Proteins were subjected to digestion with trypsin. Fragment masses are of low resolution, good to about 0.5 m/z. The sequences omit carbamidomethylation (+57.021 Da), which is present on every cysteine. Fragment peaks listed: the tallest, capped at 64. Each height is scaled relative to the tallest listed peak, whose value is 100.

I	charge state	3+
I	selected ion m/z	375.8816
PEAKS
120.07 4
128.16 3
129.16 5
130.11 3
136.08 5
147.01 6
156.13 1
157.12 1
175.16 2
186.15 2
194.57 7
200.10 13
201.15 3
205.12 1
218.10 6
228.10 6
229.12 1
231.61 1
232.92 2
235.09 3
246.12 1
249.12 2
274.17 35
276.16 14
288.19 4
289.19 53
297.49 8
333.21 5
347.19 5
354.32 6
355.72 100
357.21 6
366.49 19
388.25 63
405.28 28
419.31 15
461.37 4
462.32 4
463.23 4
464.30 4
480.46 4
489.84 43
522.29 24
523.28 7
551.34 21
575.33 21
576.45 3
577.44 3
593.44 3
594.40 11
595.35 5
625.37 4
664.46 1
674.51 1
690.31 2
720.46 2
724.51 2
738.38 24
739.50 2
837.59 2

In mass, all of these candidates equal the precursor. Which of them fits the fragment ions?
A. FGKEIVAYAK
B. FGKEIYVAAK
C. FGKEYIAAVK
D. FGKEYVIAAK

The answer is B, FGKEIYVAAK. A count of matched b and y ions gives 14 for A, 19 for B, 14 for C and 15 for D.

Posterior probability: 0.99
Matched peaks: {"147.01": "y1", "218.10": "y2", "289.19": "y3", "388.25": "y4", "551.34": "y5", "276.16": "y5^2+", "461.37": "y8^2+", "489.84": "y9^2+", "205.12": "b2", "333.21": "b3", "462.32": "b4", "575.33": "b5", "288.19": "b5^2+", "738.38": "b6", "419.31": "b7^2+", "129.16": "y1-H2O", "200.10": "y2-H2O", "136.08": "immonium Y", "576.45": "b5 iso1", "739.50": "b6 iso1"}